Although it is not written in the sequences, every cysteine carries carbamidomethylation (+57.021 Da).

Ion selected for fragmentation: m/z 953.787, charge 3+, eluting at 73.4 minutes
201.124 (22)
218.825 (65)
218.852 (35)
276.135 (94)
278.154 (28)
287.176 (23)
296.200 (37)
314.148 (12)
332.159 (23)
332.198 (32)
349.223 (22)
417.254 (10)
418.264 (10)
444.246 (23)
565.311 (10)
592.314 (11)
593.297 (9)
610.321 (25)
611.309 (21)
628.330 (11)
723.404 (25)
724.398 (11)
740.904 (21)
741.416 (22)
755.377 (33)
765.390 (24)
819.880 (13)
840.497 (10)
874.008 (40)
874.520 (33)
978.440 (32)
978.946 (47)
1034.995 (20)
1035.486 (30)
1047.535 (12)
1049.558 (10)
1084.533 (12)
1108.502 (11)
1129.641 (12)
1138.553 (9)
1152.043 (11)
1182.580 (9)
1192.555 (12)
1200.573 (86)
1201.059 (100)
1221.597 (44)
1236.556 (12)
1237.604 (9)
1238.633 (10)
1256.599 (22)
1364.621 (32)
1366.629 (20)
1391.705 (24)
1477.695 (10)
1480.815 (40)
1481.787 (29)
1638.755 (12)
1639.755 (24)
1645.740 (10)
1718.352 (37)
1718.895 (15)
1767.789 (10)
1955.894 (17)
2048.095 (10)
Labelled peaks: y2 at 278.154 | y5 at 592.314 | y6 at 755.377 | y9 at 1084.533 | y10²⁺ at 611.309 | y12 at 1391.705 | y14²⁺ at 819.880 | y15 at 1767.789 | y17 at 1955.894 | y17²⁺ at 978.440 | y18²⁺ at 1034.995 | y19²⁺ at 1108.502 | y20²⁺ at 1152.043 | y21²⁺ at 1200.573 | b3 at 332.198 | b11 at 1221.597 | b15 at 1638.755 | internal-PSF at 332.159 | y17²⁺ M+1 at 978.946 | b15 M+1 at 1639.755
Peptide matches:
- ALFQPSFLGMESCGIHETVYNSIMK - 99%
Mods: only the fixed ones; Molecular formula: C127H195N31O38S3; Backbone bonds with an ion: 14 of 24; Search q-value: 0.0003; Taxon: Drosophila melanogaster; Cleavage: one end was not made by the enzyme; Stretches of unproven order: A1-F3, G9-M10, S12-C13, G14-I15, E17-V19, N21-I23, M24-K25

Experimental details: The sample derives from Drosophila melanogaster. Conditions of this sample: material: flight muscle. Proteins were cut into peptides with trypsin. Mass spectrometer Q Exactive HF, fragmentation HCD.